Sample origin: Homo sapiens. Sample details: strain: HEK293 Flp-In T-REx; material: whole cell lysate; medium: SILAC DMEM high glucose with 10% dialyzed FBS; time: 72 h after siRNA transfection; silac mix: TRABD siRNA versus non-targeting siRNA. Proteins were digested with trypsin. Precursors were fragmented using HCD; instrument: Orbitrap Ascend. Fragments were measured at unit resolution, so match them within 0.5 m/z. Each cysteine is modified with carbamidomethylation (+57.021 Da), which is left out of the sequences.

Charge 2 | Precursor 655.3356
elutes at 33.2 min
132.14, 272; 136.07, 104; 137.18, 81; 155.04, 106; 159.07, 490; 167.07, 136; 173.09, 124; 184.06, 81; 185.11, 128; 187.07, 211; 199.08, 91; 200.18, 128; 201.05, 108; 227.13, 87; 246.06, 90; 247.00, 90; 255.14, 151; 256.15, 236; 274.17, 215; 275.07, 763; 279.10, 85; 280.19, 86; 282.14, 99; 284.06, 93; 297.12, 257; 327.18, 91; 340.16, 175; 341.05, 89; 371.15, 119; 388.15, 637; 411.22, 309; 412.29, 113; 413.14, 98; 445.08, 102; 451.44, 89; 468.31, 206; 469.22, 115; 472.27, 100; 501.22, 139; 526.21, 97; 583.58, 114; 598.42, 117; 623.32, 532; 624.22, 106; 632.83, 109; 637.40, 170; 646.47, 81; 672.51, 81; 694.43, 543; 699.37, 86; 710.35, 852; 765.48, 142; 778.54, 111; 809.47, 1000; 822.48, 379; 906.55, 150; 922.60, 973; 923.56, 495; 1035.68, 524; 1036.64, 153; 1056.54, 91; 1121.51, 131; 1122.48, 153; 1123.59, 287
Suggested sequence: NCIIVSPDAGGAK(+8.01)
Match confidence: 99%
Next best: -
PTMs: a heavy SILAC label on K13
Molecular formula: C48[13C]6H92N14[15N]2O19S
Monoisotopic mass: 1308.6587 Da
Bonds covered: 10 of 12
Order not fixed by the main ion series: G10-A12
Peak identities:
155.04: y1
340.16: y4
411.22: y5
526.21: y6
623.32: y7
710.35: y8
809.47: y9
922.60: y10
1035.68: y11
598.42: y12++
275.07: b2
388.15: b3
501.22: b4
371.15: b3-NH3
1056.54: a11
646.47: p-H2O++
412.29: y5 isotope
624.22: y7 isotope
923.56: y10 isotope
1036.64: y11 isotope